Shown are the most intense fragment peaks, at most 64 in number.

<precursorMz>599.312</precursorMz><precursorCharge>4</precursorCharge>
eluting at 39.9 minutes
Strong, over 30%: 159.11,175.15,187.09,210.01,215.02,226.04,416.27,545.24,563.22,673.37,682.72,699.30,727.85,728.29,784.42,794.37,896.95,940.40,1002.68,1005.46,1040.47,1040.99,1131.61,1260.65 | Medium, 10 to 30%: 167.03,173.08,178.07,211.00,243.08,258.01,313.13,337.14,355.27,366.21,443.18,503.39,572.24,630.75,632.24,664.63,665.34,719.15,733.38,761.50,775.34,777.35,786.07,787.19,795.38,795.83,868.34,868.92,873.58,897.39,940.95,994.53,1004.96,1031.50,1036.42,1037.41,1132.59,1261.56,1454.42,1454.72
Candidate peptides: {"KSVAESPQLH[Carbamidomethyl]EEESLKEQLR": 0.65, "[Carbamidomethyl]-KSVAESPQLHEEESLKEQLR": 0.15}
Measured neutral mass: 2393.219 Da
Matched peaks for the first candidate: 175.15 is y1, 337.14 is y5²⁺, 416.27 is y3, 545.24 is y4, 630.75 is y10²⁺, 632.24 is b11²⁺, 673.37 is y5, 699.30 is b7, 727.85 is y11²⁺, 761.50 is b13²⁺, 784.42 is y12²⁺, 795.83 is b14-H2O²⁺, 873.58 is y7, 896.95 is y14²⁺, 940.95 is y15²⁺, 1002.68 is y8, 1005.46 is y16²⁺, 1031.50 is y17-H2O²⁺, 1040.47 is y17²⁺, 1131.61 is y9, 1132.59 is y9 isotope, 1260.65 is y10, 1261.56 is y10 isotope, 1454.72 is y11

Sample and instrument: Protein cleavage by trypsin. Ions fragmented via HCD. The fragment scans are low resolution (about ±0.5 m/z).